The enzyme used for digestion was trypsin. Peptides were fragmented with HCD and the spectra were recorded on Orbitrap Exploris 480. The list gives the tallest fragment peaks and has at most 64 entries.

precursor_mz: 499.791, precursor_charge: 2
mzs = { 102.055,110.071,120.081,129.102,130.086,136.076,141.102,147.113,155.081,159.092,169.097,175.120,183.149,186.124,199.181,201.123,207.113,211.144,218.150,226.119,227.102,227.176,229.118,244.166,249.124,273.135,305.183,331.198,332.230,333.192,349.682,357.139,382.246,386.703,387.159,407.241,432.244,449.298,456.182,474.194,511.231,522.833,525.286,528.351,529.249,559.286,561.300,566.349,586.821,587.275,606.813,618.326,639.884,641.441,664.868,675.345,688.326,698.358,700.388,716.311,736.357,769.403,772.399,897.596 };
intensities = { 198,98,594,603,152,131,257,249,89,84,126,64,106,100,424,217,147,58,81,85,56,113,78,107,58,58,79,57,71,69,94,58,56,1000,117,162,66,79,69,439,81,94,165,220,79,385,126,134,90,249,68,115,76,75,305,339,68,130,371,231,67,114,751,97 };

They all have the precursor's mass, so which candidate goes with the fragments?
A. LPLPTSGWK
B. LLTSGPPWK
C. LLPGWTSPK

LLPGWTSPK, choice C. The b and y ions that match come to 4 for A, 5 for B and 9 for C.

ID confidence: 90%
Matched peaks: y1 at 147.113; y2 at 244.166; y3 at 331.198; y4 at 432.244; y5 at 618.326; y6 at 675.345; y7 at 772.399; y7++ at 386.703; b2 at 227.176; y1-H2O at 129.102; y1-NH3 at 130.086; a2 at 199.181; immonium W at 159.092
Likely interfering peptide: RDDSLEFSFGAKLPVGKK, 4+, precursor 499.27. Ions: y3 at 332.230; b4 at 474.194; y5 at 528.351; b5 at 587.275